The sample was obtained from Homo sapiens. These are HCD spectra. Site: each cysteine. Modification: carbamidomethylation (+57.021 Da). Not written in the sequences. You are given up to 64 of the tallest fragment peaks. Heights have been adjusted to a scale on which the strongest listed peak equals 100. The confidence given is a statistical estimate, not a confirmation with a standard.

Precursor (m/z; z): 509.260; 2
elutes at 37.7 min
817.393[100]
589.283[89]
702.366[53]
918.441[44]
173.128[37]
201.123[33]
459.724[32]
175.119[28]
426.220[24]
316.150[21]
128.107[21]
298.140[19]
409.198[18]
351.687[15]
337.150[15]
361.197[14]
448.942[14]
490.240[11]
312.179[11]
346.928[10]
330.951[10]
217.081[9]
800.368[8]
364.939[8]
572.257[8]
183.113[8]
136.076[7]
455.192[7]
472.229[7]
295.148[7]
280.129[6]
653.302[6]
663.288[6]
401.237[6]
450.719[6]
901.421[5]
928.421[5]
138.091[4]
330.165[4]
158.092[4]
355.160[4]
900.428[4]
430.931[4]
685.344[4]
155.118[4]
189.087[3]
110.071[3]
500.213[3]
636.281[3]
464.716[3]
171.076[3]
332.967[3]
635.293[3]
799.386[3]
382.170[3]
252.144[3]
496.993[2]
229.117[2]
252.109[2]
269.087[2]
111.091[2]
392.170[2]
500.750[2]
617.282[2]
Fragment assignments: y1 (175.119) | y2 (312.179) | y3 (426.220) | y4 (589.283) | y4(2+) (295.148) | y5 (702.366) | y5(2+) (351.687) | y6 (817.393) | y6(2+) (409.198) | y7 (918.441) | y7(2+) (459.724) | b2 (201.123) | b3 (316.150) | y1-17 (158.092) | y4-17 (572.257) | y5-17 (685.344) | y6-18 (799.386) | y6-17 (800.368) | y7-18 (900.428) | y7-17 (901.421) | y7-18(2+) (450.719) | b2-18 (183.113) | b3-18 (298.140) | a2 (173.128) | p-17(2+) (500.750) | internal TD-28 (189.087) | internal TD (217.081) | internal DI (229.117) | internal NH (252.109) | internal TDI (330.165) | H immonium (110.071) | Y immonium (136.076)
Proposed peptides: {"VTDIYNHR": "confident, 99%"}
Mods: none | Protein match: Ubiquitin carboxyl-terminal hydrolase 15 (USP15, Q9Y4E8) | Protein positions: 522-529 | Organism: Homo sapiens